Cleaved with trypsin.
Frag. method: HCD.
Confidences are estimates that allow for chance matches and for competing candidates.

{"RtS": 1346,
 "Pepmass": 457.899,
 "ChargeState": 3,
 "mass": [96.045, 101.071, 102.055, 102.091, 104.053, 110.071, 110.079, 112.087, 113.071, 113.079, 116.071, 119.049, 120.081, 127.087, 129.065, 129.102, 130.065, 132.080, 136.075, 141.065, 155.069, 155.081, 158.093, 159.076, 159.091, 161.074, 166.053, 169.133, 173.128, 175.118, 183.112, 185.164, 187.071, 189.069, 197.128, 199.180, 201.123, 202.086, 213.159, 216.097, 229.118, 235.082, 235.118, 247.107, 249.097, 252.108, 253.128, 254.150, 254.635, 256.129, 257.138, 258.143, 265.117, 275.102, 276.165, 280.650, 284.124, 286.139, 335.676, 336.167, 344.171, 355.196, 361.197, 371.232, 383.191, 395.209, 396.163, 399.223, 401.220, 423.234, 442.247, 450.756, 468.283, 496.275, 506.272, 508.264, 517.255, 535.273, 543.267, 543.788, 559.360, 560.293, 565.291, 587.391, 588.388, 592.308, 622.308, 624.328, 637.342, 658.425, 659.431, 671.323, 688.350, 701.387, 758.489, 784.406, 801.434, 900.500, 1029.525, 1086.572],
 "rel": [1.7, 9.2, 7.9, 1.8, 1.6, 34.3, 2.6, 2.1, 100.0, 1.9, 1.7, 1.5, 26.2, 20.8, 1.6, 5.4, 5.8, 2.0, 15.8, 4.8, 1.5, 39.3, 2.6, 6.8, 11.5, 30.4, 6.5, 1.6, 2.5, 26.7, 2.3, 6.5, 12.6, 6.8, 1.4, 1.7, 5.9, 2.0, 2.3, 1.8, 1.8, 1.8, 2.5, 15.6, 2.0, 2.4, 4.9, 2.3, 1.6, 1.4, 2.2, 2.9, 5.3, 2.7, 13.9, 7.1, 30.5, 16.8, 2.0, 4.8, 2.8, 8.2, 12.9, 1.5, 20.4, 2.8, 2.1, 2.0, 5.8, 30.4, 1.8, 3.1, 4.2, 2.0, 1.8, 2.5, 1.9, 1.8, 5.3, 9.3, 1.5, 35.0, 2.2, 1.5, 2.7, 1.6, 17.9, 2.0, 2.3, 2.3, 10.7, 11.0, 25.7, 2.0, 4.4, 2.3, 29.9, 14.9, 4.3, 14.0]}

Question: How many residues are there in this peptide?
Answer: Peptide length = 12 residues.

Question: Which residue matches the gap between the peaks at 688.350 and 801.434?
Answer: The interval measures 113.084 and matches leucine or isoleucine (L/I), residue mass 113.084.

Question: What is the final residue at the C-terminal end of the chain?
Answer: Residue: arginine (R).

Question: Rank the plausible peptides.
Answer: {"GMPGEVLQHFTR": 0.99}

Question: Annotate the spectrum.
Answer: y(1) = 175.118 | y(2) = 276.165 | y(3) = 423.234 | y(4) = 560.293 | y(4)++ = 280.650 | y(5) = 688.350 | y(6) = 801.434 | y(6)++ = 401.220 | y(7) = 900.500 | y(7)++ = 450.756 | y(9) = 1086.572 | y(9)++ = 543.788 | y(10)++ = 592.308 | y(10)+++ = 395.209 | b(2) = 189.069 | y(1)-NH3 = 158.093 | y(4)-NH3 = 543.267 | y(5)-NH3 = 671.323 | y(5)-H2O++ = 335.676 | y(5)-NH3++ = 336.167 | y(6)-NH3 = 784.406 | y(8)-H2O++ = 506.272 | y(9)-NH3++ = 535.273 | a(2) = 161.074 | PG-CO internal = 127.087 | PG internal = 155.081 | GE-CO internal = 159.076 | VL-CO internal = 185.164 | GE internal = 187.071 | EV-CO internal = 201.123 | VL internal = 213.159 | EV internal = 229.118 | PGE internal = 284.124 | GEV internal = 286.139 | PGEV internal = 383.191 | GEVL internal = 399.223 | PGEVL internal = 496.275 | imm(Q) = 101.071 | imm(E) = 102.055 | imm(M) = 104.053 | imm(H) = 110.071 | imm(R-NH3) = 112.087 | imm(F) = 120.081